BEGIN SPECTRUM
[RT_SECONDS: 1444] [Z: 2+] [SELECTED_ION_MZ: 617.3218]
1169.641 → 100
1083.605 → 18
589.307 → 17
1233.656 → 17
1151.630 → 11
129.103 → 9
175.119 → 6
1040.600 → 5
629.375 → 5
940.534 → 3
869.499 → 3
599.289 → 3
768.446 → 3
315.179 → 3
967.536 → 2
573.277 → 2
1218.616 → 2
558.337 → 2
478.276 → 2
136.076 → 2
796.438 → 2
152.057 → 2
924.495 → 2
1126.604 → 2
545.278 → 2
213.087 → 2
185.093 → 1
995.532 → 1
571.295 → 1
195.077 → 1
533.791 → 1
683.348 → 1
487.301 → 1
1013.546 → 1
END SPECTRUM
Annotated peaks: 175.12: y1 | 213.09: b2-CH4SO | 487.30: y4 | 558.34: y5 | 629.38: y6 | 683.35: b7-CH4SO | 768.45: y7-NH3 | 869.50: y8-NH3 | 924.50: b9-CH4SO | 940.53: y9-NH3 | 995.53: b10-CH4SO | 1040.60: y10-CH4SO
Rank 1: EM(+15.99)ATRAALQAR, probability 0.90
PTMs: oxidation on M2
Molecular formula: C49H88N18O17S
Calculated mass: 1232.6296 Da
Matched intensity: 14%
Bond coverage: 4 of 10
Observed mass: 1232.629 Da
Residues whose order the peaks leave open: E1-R5, L8-A10

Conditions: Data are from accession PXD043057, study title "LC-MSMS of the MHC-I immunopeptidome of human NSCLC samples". Species of origin: Homo sapiens. Proteogenomic study of the MHC class I immunopeptidome of primary non-small cell lung cancer tumors, using sample-specific RNA-seq databases to identify MHC I-associated peptides and classify them as mutated or unmutated tumor antigens. All runs are tumor samples from individual patients, some injected twice, with no treatment or control groups. Conditions of this sample: material: lung tumor tissue; clinical group: non-small cell lung carcinoma; extract: MHC class I immunoprecipitation (W6/32), eluted peptides. No digest: the peptides were measured without adding a protease. Measurements were performed with orbitrap as the instrument.